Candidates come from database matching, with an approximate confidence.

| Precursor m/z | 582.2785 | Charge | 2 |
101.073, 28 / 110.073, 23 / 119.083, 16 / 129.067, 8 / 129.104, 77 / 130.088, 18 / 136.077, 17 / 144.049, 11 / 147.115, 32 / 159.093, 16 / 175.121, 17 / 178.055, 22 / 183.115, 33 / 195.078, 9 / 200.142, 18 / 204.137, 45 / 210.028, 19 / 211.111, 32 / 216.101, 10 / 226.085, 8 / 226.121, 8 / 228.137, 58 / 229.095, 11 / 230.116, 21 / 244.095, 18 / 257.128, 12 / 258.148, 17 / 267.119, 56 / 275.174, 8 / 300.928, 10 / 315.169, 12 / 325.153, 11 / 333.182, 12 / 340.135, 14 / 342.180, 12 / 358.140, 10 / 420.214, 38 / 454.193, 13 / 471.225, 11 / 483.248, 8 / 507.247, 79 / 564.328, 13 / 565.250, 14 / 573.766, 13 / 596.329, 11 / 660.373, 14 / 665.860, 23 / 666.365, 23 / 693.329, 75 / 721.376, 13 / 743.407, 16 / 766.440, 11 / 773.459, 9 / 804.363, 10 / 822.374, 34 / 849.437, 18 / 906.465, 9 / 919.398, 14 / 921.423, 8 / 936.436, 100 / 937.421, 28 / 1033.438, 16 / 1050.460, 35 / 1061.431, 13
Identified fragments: y1-H2O at 129.104; y1-NH3 at 130.088; y1 at 147.115; Imm-W at 159.093; a2 at 200.142; y2 at 204.137; b2-NH3 at 211.111; int. NE-CO at 216.101; int. NE-H2O at 226.085; b2 at 228.137; int. NN at 229.095; int. NE at 244.095; y3-H2O at 315.169; b3-NH3 at 325.153; y3 at 333.182; b3 at 342.180; int. NNE at 358.140; y4 at 420.214; b4 at 471.225; y5 at 507.247; p-NH3^2 at 573.766; y6 at 693.329; y7-H2O at 804.363; y7 at 822.374; y8-NH3 at 919.398; y9-NH3 at 1033.438; y9 at 1050.460
Top hit: LNNEWSSEGK
P(correct): 0.99
Modified residues: none; Calculated monoisotopic mass: 1162.5255 Da; Share of listed intensity explained: 51%; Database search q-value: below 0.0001; Protein's organism: Leuconostoc gelidum; Observed mass: 1162.542 Da; Order not fixed by the main ion series: none

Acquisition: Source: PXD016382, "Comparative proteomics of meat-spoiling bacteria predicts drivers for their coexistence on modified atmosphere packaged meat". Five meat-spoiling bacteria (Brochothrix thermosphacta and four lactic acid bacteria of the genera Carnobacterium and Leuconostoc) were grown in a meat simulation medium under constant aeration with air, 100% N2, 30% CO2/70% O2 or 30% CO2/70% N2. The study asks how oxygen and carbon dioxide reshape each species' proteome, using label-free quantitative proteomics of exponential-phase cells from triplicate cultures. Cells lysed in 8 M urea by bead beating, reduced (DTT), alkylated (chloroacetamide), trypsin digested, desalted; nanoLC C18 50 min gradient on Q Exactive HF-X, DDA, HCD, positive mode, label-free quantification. Digest: trypsin. Setup: Q Exactive HF-X, HCD.